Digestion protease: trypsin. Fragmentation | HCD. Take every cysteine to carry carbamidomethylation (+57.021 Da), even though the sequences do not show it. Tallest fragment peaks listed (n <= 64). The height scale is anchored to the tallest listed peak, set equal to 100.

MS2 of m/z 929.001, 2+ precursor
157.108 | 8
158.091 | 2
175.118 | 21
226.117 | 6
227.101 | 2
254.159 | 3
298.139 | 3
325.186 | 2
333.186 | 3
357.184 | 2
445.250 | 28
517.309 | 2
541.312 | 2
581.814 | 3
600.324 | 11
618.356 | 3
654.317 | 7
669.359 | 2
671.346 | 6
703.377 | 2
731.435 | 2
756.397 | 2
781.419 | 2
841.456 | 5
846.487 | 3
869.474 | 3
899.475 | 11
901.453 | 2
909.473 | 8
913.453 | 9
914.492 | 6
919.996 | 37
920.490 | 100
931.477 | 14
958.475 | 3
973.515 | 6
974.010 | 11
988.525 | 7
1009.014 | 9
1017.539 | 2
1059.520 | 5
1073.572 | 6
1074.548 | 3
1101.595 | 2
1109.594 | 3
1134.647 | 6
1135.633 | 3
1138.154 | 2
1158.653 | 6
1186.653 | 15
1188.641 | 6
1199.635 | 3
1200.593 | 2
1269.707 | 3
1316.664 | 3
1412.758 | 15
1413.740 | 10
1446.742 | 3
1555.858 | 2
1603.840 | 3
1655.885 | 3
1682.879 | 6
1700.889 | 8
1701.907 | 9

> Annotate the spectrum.
175.12 (y1+ +R); 445.25 (y5+); 671.35 (y7+ +PE); 841.46 (y9+ +GL); 988.53 (y10+ +F); 1101.60 (y11+ +L); 1188.64 (y12+ +S); 1603.84 (y16+); 1700.89 (y17+ +P); 254.16 (b2+ +RP); 541.31 (b5+ +SSL); 669.36 (b6+ +Q); 756.40 (b7+ +S); 869.47 (b8+ +L); 1073.57 (b10+ +FG); 1186.65 (b11+ +L); 1412.76 (b13+ +PE); 1682.88 (b17+); 157.11 (y1-H2O+); 158.09 (y1-NH3+); 357.18 (y4-NH3+); 654.32 (y7-NH3+); 1158.65 (a11+); 920.00 (parent-H2O++); 920.49 (parent-NH3++); 227.10 (int PE); 298.14 (int PEA)

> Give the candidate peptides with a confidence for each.
RPSSLQSLFGLPEAAGAR
Conf.: high, 99%
Runners-up: none in contention

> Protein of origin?
Homeobox protein cut-like 1 (CUX1, P39880), residues 1452 to 1469.